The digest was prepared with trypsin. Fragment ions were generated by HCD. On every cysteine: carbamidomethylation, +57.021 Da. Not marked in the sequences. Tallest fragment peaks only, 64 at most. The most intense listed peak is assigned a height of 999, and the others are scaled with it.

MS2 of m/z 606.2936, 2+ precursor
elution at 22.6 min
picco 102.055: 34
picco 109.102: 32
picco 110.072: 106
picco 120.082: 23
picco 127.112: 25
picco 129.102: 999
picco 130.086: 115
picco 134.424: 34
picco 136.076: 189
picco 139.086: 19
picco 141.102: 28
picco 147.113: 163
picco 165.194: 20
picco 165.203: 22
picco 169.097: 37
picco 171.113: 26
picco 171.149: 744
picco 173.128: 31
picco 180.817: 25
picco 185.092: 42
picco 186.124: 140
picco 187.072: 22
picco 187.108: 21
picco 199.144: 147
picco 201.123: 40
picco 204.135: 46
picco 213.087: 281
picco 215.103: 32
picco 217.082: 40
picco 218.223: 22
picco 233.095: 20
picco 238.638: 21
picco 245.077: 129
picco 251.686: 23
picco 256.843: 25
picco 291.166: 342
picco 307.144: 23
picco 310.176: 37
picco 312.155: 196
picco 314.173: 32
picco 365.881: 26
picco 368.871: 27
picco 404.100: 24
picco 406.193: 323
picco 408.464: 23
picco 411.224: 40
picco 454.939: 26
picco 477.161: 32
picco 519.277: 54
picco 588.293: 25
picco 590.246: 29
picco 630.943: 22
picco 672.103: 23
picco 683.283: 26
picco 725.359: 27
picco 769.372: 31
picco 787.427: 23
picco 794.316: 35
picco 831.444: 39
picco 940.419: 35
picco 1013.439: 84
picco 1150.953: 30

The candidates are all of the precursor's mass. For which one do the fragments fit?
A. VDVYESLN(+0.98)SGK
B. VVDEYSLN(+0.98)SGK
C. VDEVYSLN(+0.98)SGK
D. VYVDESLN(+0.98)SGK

Answer: B
Matching the b and y ions to the spectrum gives 7 for A, 9 for B, 7 for C and 5 for D.

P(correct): 99%
Peak labels:
Imm-E: 102.055
y1-H2O+: 129.102
y1-NH3+: 130.086
Imm-Y: 136.076
y1+: 147.113
a2+: 171.149
internal SL-CO: 173.128
y2-H2O+: 186.124
y2-NH3+: 187.108
b2+: 199.144
internal SL: 201.123
y2+: 204.135
internal VD: 215.103
internal DE-CO: 217.082
internal DE: 245.077
y3+: 291.166
b3+: 314.173
y4+: 406.193
y5+: 519.277
y6-H2O+: 588.293
y7+: 769.372
y9+: 1013.439